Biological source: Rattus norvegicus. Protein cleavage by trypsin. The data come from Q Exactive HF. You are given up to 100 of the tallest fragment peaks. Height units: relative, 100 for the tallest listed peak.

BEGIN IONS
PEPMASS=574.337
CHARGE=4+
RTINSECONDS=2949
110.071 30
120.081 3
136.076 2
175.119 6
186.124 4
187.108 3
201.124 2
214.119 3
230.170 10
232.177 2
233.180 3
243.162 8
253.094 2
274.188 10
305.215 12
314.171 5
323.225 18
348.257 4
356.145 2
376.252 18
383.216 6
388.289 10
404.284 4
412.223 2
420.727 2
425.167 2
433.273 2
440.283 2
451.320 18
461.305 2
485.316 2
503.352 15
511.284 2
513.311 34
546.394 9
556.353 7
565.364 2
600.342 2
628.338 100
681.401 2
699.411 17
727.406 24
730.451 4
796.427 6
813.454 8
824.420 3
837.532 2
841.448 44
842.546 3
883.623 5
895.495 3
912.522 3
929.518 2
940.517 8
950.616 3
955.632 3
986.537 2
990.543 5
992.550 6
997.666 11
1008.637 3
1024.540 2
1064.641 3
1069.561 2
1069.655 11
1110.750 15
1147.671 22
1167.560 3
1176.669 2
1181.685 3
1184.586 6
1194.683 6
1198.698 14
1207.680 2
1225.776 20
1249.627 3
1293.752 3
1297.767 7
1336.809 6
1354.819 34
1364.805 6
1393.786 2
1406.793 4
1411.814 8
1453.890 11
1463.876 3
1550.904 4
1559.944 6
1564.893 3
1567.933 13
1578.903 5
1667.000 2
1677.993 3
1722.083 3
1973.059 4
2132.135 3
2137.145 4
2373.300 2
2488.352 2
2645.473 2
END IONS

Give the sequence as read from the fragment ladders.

At charge 4+, a precursor m/z of 574.337 gives a neutral mass of 2293.319 Da.

The y-ion series, read from the C-terminus, with a start of 19.018 (water plus a proton):
y1 451.320: +432.302 = K(+304.21)
y2 883.623: +432.303 = K(+304.21)
y3 997.666: +114.043 = N
y4 1110.750: +113.084 = L/I
y5 1225.776: +115.026 = D
y6 1354.819: +129.043 = E
y7 1453.890: +99.071 = V
y8 1567.933: +114.043 = N
y9 1667.000: +99.067 = V
Remainder from the last y ion to MH+: 627.33 = a mass that would fit H + W, after taking off the terminal +304.21

b ladder, starting at 1.007 for a proton, read from the N-terminus:
b1 376.252: +375.245 = A with the terminal +304.21
b2 513.311: +137.059 = H
b3 628.338: +115.027 = D
b4 727.406: +99.068 = V
b5 841.448: +114.042 = N
b6 940.517: +99.069 = V
b7 1069.561: +129.044 = E
b8 1184.586: +115.025 = D

(tmtpro)-AHDVNVEDLNK(tmtpro)K(tmtpro) matches; calculated mass 2293.321 Da. Caveat: nothing in these steps tells L from I.

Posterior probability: 99%
Labelled peaks: immonium H (110.071), int(VN-CO) (186.124), int(VN) (214.119), int(HD) (253.094), whole tag (305.215), a1 (348.257), b1 (376.252), b5-H2O^2 (412.223), y1 (451.320), a2 (485.316), b2 (513.311), a3 (600.342), b3 (628.338), a4 (699.411), b4 (727.406), a5 (813.454), b5-NH3 (824.420), b5 (841.448), y2 (883.623), a6 (912.522), b6 (940.517), y3 (997.666), b7 (1069.561), y4 (1110.750), parent^2 (1147.671), b8-NH3 (1167.560), b8 (1184.586), y5 (1225.776), y6-H2O (1336.809), y6 (1354.819), y7 (1453.890), y8-NH3 (1550.904), y8 (1567.933), y9 (1667.000)